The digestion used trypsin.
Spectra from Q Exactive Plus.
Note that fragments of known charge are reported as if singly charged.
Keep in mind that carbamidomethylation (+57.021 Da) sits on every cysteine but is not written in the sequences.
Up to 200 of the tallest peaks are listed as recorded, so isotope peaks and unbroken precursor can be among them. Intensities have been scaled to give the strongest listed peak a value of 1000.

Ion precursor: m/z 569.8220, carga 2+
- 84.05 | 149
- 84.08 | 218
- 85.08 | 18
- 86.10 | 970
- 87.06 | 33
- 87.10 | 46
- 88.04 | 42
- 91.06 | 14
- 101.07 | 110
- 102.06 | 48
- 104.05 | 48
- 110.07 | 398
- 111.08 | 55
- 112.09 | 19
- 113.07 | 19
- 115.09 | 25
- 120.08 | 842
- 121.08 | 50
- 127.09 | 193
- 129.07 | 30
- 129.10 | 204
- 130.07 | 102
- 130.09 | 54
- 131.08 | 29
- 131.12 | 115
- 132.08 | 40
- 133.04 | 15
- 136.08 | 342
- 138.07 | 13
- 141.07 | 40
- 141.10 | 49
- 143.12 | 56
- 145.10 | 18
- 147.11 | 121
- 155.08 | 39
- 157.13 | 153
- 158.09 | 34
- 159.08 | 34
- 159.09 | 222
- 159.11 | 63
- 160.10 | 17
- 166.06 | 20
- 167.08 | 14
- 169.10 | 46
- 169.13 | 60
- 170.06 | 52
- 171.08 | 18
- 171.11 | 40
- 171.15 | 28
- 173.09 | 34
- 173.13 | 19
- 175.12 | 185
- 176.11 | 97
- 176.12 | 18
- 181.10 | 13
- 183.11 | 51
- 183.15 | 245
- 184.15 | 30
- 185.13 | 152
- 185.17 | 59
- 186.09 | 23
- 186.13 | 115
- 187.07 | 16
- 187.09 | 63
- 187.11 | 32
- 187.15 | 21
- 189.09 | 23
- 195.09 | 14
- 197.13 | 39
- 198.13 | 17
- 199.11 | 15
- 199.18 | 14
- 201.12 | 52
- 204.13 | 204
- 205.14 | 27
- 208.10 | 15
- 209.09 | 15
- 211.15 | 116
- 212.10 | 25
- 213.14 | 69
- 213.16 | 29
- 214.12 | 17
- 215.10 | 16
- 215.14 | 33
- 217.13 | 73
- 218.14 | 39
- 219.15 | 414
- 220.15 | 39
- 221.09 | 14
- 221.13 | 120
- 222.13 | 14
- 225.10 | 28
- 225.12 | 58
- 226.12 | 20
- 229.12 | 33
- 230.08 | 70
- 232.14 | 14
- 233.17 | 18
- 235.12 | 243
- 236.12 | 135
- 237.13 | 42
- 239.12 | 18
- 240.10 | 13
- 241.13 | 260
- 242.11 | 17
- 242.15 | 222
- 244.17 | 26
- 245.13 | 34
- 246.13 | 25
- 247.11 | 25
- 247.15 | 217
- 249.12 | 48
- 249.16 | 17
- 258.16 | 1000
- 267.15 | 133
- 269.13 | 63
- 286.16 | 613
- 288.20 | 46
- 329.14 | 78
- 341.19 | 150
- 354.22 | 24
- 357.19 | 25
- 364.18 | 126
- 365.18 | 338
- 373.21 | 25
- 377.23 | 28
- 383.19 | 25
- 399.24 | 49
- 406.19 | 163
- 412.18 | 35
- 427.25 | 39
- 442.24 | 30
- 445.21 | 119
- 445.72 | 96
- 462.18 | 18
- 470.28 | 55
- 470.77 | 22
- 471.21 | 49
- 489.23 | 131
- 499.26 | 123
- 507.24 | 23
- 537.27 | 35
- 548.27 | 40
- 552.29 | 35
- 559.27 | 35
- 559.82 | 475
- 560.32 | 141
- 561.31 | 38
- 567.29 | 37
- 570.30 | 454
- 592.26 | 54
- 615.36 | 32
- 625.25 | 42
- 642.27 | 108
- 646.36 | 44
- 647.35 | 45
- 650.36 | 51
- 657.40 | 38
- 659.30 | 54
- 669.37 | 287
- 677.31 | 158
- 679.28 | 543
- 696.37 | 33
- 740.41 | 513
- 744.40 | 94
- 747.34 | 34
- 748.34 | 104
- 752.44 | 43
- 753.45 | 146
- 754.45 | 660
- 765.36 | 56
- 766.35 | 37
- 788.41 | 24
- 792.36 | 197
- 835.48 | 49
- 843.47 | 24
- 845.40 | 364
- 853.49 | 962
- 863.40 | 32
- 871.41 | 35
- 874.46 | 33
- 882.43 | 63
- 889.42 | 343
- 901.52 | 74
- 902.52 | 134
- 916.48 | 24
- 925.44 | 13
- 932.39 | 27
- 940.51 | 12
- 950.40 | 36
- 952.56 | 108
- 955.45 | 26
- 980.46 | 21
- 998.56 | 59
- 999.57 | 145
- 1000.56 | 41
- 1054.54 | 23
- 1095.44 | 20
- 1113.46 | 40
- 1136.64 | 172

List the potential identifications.
WVIAVAGTHGK
Confidence: firm, 99%
Close rivals: none found

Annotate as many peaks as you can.
258.16 -> a2+, 86.10 -> immonium L/I, 853.49 -> y9+, 286.16 -> b2+, 740.41 -> y8+, 110.07 -> immonium H, 669.37 -> y7+, 159.09 -> immonium W, 242.15 -> internal AVA, 84.08 -> immonium K-NH3, 129.10 -> y1-H2O+, 204.13 -> y2+, 341.19 -> y3+, 499.26 -> y5+, 147.11 -> y1+, 952.56 -> y10+, 111.08 -> immonium H 13C, 470.28 -> b4+, 130.09 -> y1-NH3+, 399.24 -> b3+, 835.48 -> y9-H2O+, 87.10 -> immonium L/I 13C, 427.25 -> y9++, 561.31 -> precursor-NH3++, 552.29 -> y6-H2O+, 187.11 -> y2-NH3+, 442.24 -> y4+, 205.14 -> y2+ 13C, 85.08 -> immonium K-NH3 13C, 160.10 -> immonium W 13C

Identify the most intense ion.
Ion: a2+. m/z: 258.16. Corresponds to the first 2 residues (WV), charge 1+, minus CO.

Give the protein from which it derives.
UDP-N-acetylmuramate--L-alanyl-gamma-D-glutamyl-meso-2,6-diaminoheptandioate ligase (mpl, A0A7H8U9Q1), residues 104 to 114.

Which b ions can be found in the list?
b2, b3 and b4.

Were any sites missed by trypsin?
No.